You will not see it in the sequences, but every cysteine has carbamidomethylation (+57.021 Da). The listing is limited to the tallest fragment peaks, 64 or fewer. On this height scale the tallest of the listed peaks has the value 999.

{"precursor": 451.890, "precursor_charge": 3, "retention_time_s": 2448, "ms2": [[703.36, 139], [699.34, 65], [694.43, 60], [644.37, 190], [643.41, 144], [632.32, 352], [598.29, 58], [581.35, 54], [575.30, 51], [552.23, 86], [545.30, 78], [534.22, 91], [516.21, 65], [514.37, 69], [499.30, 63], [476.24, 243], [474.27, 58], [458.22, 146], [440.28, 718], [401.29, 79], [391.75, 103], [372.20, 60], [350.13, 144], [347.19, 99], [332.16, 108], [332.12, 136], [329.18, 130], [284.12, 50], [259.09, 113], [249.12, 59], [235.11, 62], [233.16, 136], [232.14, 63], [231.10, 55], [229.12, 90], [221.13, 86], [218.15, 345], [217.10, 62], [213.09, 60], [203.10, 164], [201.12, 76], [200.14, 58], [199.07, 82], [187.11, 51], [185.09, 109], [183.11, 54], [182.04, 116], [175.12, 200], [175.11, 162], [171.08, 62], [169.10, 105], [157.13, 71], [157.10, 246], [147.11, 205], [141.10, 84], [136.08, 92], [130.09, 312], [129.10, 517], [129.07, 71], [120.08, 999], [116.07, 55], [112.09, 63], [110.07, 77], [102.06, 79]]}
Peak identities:
147.11  y1
218.15  y2
347.19  y3
476.24  y4
575.30  y5
632.32  y6
703.36  y7
203.10  b2
552.23  b5
129.10  y1-18
130.09  y1-17
200.14  y2-18
201.12  y2-17
329.18  y3-18
458.22  y4-18
185.09  b2-18
332.16  b3-18
534.22  b5-18
175.11  a2
129.07  internal AG
157.10  internal GV
217.10  internal FS-18
221.13  internal TF-28
229.12  internal VE
231.10  internal EE-28
235.11  internal FS
249.12  internal TF
259.09  internal EE
332.12  internal FSD-18
350.13  internal FSD
102.06  imm E
120.08  imm F
Candidate: TTFSDVAGVEEAK
Certainty: very strong
Also possible: -
PTMs: none; Elemental formula: C58H92N14O23; Bonds covered: 9 of 12; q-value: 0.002; Order not fixed by the main ion series: F3-D5

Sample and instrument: The sample was obtained from Synechococcus elongatus PCC 7942 = FACHB-805. Conditions of this sample: strain: PCC 7942; material: isolated thylakoid membranes; genotype: wild type; medium: BG11; treatment: growth light (40 µmol photons m-2 s-1); time: 14 days. The proteins were cleaved with trypsin. The spectra were recorded on Q Exactive.